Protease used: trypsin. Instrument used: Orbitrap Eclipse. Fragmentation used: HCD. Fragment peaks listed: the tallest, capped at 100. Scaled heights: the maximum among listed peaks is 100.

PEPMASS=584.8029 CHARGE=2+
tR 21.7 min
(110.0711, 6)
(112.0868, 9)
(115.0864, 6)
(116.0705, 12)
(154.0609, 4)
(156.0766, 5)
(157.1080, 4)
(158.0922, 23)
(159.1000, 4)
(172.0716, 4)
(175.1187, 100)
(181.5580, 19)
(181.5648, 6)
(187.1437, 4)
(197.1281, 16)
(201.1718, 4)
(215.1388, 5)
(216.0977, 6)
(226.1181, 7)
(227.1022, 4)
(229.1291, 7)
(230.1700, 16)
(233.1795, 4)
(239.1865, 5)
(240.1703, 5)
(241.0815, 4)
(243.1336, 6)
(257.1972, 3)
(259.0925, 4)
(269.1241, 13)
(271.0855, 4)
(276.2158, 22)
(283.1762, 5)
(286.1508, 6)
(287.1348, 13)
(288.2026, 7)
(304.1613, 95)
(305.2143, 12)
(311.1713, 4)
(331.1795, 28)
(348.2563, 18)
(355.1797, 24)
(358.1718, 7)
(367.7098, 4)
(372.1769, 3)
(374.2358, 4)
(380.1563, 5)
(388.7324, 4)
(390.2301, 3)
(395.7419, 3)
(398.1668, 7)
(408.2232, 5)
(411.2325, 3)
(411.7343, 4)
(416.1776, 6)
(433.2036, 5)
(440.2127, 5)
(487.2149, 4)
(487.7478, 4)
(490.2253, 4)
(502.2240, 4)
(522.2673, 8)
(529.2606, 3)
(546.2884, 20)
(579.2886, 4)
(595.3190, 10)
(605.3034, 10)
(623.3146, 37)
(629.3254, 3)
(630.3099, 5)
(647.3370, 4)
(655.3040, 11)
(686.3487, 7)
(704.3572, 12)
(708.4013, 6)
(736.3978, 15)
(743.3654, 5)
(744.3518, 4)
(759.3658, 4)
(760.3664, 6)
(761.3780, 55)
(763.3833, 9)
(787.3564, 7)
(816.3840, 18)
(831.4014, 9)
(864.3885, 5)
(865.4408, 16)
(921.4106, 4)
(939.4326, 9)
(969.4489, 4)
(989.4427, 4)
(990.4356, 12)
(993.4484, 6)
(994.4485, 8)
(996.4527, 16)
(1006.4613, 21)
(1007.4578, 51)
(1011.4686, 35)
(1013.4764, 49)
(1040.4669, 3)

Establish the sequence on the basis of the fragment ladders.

Neutral mass 1167.591 Da (precursor m/z 584.8029, 2+).

Stepping through the y ions from the C-terminus, beginning from water plus a proton (19.018):
y1 175.1187: +156.1009 = R
y2 304.1613: +129.0426 = E
y3 433.2036: +129.0423 = E
y4 546.2884: +113.0848 = L/I
y5 647.3370: +101.0486 = T
y6 704.3572: +57.0202 = G
y7 761.3780: +57.0208 = G
From: last y ion; to: whole peptide (MH+); difference: 407.22 = C with the terminal +304.21

b fragments, read from the N-terminus, starting with one proton (1.007):
b1 408.2232: +407.2159 = C with the terminal +304.21
b ion 522.2673: +114.0441 = tentatively N, or G + G
b ion 623.3146: +101.0473 = T
b ion 736.3978: +113.0832 = L/I
b ion 865.4408: +129.0430 = E
Taking water and the last b ion from MH+ leaves 285.15 = tentatively E + R, or V + W, order unknown

The peptide (+304.21)-CGGTLEER is the match, with a theoretical mass of 1167.588 Da. Caveat: nothing in these steps tells L from I.

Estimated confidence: very strong, 99%
Fragment annotation: 112.0868 imm(R-NH3), 157.1080 y1-H2O, 158.0922 y1-NH3, 175.1187 y1, 216.0977 internal GGT, 286.1508 y2-H2O, 287.1348 y2-NH3, 304.1613 y2, 305.2143 cleaved tag, 372.1769 internal LEE, 408.2232 b1, 416.1776 y3-NH3, 433.2036 y3, 522.2673 b3, 529.2606 y4-NH3, 546.2884 y4, 595.3190 a4, 605.3034 b4-H2O, 623.3146 b4, 629.3254 y5-H2O, 630.3099 y5-NH3, 647.3370 y5, 686.3487 y6-H2O, 704.3572 y6, 708.4013 a5, 736.3978 b5, 743.3654 y7-H2O, 744.3518 y7-NH3, 761.3780 y7, 865.4408 b6